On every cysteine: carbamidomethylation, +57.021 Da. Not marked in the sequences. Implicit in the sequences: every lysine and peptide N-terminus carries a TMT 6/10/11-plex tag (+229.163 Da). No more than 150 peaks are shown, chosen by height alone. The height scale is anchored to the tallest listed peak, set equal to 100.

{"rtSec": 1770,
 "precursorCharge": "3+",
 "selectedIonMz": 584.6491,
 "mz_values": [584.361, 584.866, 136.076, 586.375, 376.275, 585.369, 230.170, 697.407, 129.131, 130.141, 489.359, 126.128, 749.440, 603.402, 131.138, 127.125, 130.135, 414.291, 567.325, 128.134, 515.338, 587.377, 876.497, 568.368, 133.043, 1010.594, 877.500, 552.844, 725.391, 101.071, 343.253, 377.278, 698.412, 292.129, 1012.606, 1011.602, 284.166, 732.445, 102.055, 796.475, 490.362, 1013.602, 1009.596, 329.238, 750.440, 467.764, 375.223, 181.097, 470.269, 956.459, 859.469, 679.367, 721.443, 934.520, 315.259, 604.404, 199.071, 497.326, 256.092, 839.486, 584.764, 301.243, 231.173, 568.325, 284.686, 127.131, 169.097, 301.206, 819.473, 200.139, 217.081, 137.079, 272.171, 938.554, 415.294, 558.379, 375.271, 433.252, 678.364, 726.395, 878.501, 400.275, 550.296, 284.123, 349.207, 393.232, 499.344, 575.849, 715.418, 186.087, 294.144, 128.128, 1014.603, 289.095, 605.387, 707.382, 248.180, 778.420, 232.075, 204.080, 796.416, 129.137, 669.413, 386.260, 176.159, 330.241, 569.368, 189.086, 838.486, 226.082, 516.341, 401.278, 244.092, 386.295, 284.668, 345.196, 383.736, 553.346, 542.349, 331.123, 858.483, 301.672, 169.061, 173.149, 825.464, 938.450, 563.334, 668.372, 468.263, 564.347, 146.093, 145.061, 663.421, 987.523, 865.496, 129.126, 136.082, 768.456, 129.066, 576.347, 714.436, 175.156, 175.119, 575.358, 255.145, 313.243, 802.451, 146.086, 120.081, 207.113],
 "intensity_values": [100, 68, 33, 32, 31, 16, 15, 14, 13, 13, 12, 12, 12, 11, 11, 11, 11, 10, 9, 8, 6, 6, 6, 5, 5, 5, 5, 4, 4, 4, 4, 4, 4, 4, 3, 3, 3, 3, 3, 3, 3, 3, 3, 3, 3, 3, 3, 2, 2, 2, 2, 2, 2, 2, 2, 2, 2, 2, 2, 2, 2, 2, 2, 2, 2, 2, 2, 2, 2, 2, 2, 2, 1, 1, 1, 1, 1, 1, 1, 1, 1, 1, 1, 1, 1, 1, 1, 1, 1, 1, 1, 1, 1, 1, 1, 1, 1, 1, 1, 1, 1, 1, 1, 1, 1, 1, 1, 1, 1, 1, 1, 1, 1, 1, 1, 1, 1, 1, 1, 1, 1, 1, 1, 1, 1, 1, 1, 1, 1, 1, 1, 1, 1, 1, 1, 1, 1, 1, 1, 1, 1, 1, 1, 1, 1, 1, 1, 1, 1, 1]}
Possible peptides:
* ALPGEVCAGTPPTPR 99%
Mods: only the fixed ones; Molecular formula: C73[13C]4H127N20[15N]O23S; Theoretical neutral mass: 1750.9239 Da; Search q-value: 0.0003; Measured neutral mass: 1750.925 Da; Residues whose order the peaks leave open: P3-G4, C7-A8, P12-T13
Peak identities: y1 175.119, y2 272.171, y4 470.269, y5 567.325, y5(2+) 284.166, y6 668.372, y7 725.391, y9 956.459, b1 301.206, b2 414.291, b4 568.368, b5 697.407, b6 796.475, y2-NH3 255.145, y5-NH3 550.296, y7-H2O 707.382, y8-H2O 778.420, y9-H2O 938.450, a2 386.295, a5 669.413, E immonium 102.055, C(cam) immonium 133.043, intact tag 230.170, reporter ion 126.128, reporter ion 127.125, reporter ion 127.131, reporter ion 128.128, reporter ion 128.134, reporter ion 129.126, reporter ion 129.131, reporter ion 129.137, reporter ion 130.135, reporter ion 130.141, reporter ion 131.138, intact tag isotope 231.173, y5(2+) isotope 284.668, b2 isotope 415.294, y5 isotope 568.325, b4 isotope 569.368, b5 isotope 698.412, y7 isotope 726.395

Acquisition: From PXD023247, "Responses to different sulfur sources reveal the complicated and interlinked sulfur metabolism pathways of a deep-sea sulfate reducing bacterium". The origin of the sample is Oceanidesulfovibrio marinus. Recorded for this sample: run type: fraction series; strain: CS1; material: cells. Digestion: trypsin. Fragmentation was carried out by HCD, with Q Exactive Plus as the instrument.